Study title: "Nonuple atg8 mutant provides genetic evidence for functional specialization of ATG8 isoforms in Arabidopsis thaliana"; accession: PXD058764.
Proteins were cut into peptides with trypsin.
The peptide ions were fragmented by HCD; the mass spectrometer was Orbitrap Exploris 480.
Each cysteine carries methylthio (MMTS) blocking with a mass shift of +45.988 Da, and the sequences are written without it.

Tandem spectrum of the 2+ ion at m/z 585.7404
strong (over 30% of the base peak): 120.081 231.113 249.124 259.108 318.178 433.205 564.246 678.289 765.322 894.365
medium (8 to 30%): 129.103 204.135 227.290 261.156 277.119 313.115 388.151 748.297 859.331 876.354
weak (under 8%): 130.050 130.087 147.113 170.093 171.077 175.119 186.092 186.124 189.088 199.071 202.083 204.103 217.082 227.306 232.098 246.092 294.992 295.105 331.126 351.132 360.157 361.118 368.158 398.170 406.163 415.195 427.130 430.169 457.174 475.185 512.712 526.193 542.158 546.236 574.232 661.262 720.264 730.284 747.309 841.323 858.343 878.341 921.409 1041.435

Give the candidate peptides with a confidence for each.
EFESNMDGGGK
Assignment confidence: 0.99

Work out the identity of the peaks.
120.081 Imm-F; 129.103 y1-H2O; 130.087 y1-NH3; 147.113 y1; 186.124 y2-H2O; 189.088 ES-CO internal; 199.071 ES-H2O internal; 202.083 SN internal; 204.135 y2; 217.082 ES internal; 246.092 NM internal; 249.124 a2; 259.108 b2-H2O; 261.156 y3; 277.119 b2; 313.115 ESN-H2O internal; 318.178 y4; 331.126 ESN internal; 361.118 NMD internal; 388.151 b3-H2O; 406.163 b3; 415.195 y5-H2O; 433.205 y5; 475.185 b4-H2O; 512.712 y10-NH3(2+); 546.236 y6-H2O; 564.246 y6; 661.262 y7-NH3; 678.289 y7; 720.264 b6-H2O; 747.309 y8-H2O; 748.297 y8-NH3; 765.322 y8; 876.354 y9-H2O; 894.365 y9; 1041.435 y10

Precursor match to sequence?
The error is +0.3 ppm relative to the theoretical m/z of 585.7402.